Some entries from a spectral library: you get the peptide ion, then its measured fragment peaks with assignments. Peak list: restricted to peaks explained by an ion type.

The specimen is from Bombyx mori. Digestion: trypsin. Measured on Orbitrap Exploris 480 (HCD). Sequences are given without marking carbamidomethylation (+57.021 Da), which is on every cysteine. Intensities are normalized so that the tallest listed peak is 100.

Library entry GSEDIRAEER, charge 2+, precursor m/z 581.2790
[127.051, 4%] = b2-H2O
[145.061, 7%] = b2
[158.092, 5%] = y1-NH3
[175.119, 51%] = y1
[245.077, 3%] = internal-ED
[256.093, 5%] = b3-H2O
[287.136, 2%] = y2-NH3
[304.162, 40%] = y2
[330.674, 2%] = y5++
[332.108, 2%] = internal-SED
[371.120, 2%] = b4-H2O
[378.703, 3%] = y6-NH3++
[387.218, 100%] = y6++
[389.131, 8%] = b4
[433.204, 3%] = y3
[444.731, 9%] = y7++
[470.274, 5%] = internal-IRAE
[504.243, 13%] = y4
[572.274, 11%] = p-H2O++
[572.772, 14%] = p-NH3++
[643.317, 14%] = y5-NH3
[658.319, 3%] = b6
[729.349, 2%] = b7
[756.405, 6%] = y6-NH3
[830.399, 9%] = a8
[858.397, 27%] = b8
[871.429, 12%] = y7-NH3
[987.442, 14%] = b9
[1000.478, 4%] = y8-NH3
Reliability: 99%

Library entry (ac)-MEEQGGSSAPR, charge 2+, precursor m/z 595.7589
[146.064, 26%] = a1
[174.059, 35%] = b1
[175.119, 21%] = y1
[255.146, 15%] = y2-NH3
[272.172, 31%] = y2
[303.100, 22%] = b2
[343.210, 11%] = y3
[371.186, 10%] = y8-H2O++
[430.246, 14%] = y4
[432.141, 5%] = b3
[517.274, 13%] = y5
[574.297, 26%] = y6
[631.318, 100%] = y7
[742.349, 17%] = y8-NH3
[759.376, 48%] = y8
[888.419, 26%] = y9
[999.454, 5%] = y10-H2O
Reliability: 99%

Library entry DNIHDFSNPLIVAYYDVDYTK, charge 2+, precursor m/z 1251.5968
[230.078, 46%] = b2
[248.162, 40%] = y2
[253.094, 43%] = internal-HD
[411.226, 52%] = y3
[452.227, 26%] = a4
[480.221, 66%] = b4
[526.251, 46%] = y4
[595.249, 100%] = b5
[625.322, 46%] = y5
[633.811, 18%] = b11++
[714.325, 24%] = a6
[740.348, 39%] = y6
[742.318, 59%] = b6
[811.345, 30%] = b7-H2O
[829.352, 39%] = b7
[903.414, 49%] = y7
[925.382, 39%] = b8-H2O
[943.393, 83%] = b8
[1040.448, 17%] = b9
[1066.477, 50%] = y8
[1080.526, 23%] = y18++
[1137.514, 90%] = y9
[1153.533, 53%] = b10
[1236.583, 83%] = y10
[1238.612, 20%] = a11
[1242.591, 21%] = p-H2O++
[1266.613, 55%] = b11
[1348.667, 16%] = b12-NH3
[1349.664, 40%] = y11
[1365.678, 76%] = b12
[1436.719, 27%] = b13
[1559.807, 95%] = y13
[1673.846, 25%] = y14
[1760.892, 28%] = y15
[1907.947, 21%] = y16
[2022.974, 24%] = y17
Reliability: 99%

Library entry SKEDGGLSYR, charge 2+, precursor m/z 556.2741
[136.076, 9%] = Imm-Y
[158.092, 2%] = y1-NH3
[171.113, 6%] = internal-GL
[175.120, 11%] = y1
[198.124, 8%] = b2-H2O
[199.108, 5%] = b2-NH3
[216.135, 29%] = b2
[240.135, 4%] = internal-KE-H2O
[258.146, 2%] = internal-KE
[321.156, 3%] = y2-NH3
[327.167, 6%] = b3-H2O
[338.183, 3%] = y2
[345.178, 11%] = b3
[408.191, 3%] = y3-NH3
[425.216, 7%] = y3
[460.203, 4%] = b4
[504.244, 3%] = y9-NH3++
[512.758, 10%] = y9++
[538.303, 3%] = y4
[547.271, 4%] = p-H2O++
[595.322, 6%] = y5
[652.343, 46%] = y6
[749.359, 2%] = y7-H2O
[750.351, 2%] = y7-NH3
[767.370, 49%] = y7
[878.403, 13%] = y8-H2O
[896.414, 100%] = y8
Reliability: 99%

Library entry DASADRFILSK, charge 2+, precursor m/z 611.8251
[129.103, 94%] = y1-H2O
[130.087, 66%] = y1-NH3
[147.113, 100%] = y1
[159.077, 43%] = a2
[187.072, 21%] = b2
[216.135, 18%] = y2-H2O
[234.146, 68%] = y2
[347.230, 16%] = y3
[554.315, 13%] = y10++
[602.817, 10%] = p-H2O++
[616.273, 23%] = b6
[763.336, 27%] = b7
[848.428, 27%] = a8
[876.423, 50%] = b8
[949.550, 10%] = y8
[961.514, 32%] = a9
[989.507, 39%] = b9
[1036.581, 22%] = y9
[1076.532, 17%] = b10
Reliability: 98%